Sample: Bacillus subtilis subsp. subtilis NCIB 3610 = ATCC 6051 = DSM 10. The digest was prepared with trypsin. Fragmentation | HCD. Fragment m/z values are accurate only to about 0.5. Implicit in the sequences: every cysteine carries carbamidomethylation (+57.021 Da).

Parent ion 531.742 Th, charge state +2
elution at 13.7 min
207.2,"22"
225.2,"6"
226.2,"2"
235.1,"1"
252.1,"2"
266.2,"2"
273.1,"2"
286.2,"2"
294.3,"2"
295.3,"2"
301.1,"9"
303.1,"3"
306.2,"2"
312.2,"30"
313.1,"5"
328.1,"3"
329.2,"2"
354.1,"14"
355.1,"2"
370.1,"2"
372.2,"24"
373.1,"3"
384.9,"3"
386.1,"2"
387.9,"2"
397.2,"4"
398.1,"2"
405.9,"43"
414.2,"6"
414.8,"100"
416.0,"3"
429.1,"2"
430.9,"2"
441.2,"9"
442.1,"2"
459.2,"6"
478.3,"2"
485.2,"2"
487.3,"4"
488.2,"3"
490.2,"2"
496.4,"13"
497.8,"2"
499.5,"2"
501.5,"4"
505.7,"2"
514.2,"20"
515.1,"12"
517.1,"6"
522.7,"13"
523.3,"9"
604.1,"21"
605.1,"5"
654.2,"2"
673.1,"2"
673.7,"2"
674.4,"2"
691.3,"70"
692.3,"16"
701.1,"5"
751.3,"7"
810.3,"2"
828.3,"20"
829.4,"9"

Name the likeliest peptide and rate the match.
#1 AYHSYEHR - 0.99

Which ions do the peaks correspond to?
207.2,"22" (a2)
225.2,"6" (?)
226.2,"2" (?)
235.1,"1" (?)
252.1,"2" (?)
266.2,"2" (?)
273.1,"2" (?)
286.2,"2" (?)
294.3,"2" (?)
295.3,"2" (?)
301.1,"9" (?)
303.1,"3" (?)
306.2,"2" (?)
312.2,"30" (y2)
313.1,"5" (?)
328.1,"3" (?)
329.2,"2" (?)
354.1,"14" (b3-H2O)
355.1,"2" (b3-H2O iso1)
370.1,"2" (?)
372.2,"24" (b3)
373.1,"3" (b3 iso1)
384.9,"3" (?)
386.1,"2" (?)
387.9,"2" (?)
397.2,"4" (?)
398.1,"2" (?)
405.9,"43" (y6-H2O++)
414.2,"6" (?)
414.8,"100" (y6++)
416.0,"3" (?)
429.1,"2" (?)
430.9,"2" (?)
441.2,"9" (y3)
442.1,"2" (y3 iso1)
459.2,"6" (b4)
478.3,"2" (?)
485.2,"2" (?)
487.3,"4" (?)
488.2,"3" (?)
490.2,"2" (?)
496.4,"13" (y7++)
497.8,"2" (?)
499.5,"2" (?)
501.5,"4" (?)
505.7,"2" (?)
514.2,"20" (?)
515.1,"12" (?)
517.1,"6" (?)
522.7,"13" (prec-H2O++)
523.3,"9" (?)
604.1,"21" (y4 or b5-H2O)
605.1,"5" (?)
654.2,"2" (?)
673.1,"2" (?)
673.7,"2" (?)
674.4,"2" (?)
691.3,"70" (y5)
692.3,"16" (y5 iso1)
701.1,"5" (?)
751.3,"7" (b6)
810.3,"2" (?)
828.3,"20" (y6)
829.4,"9" (y6 iso1)

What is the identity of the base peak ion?
mz=414.8; ion=y6++; description=the last 6 residues (HSYEHR), charge 2+

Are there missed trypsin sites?
Missed cleavages: none.

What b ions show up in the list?
b3, b4 and b6.

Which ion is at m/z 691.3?
The signal at m/z 691.3 corresponds to y5, namely the last 5 residues (SYEHR), charge 1+.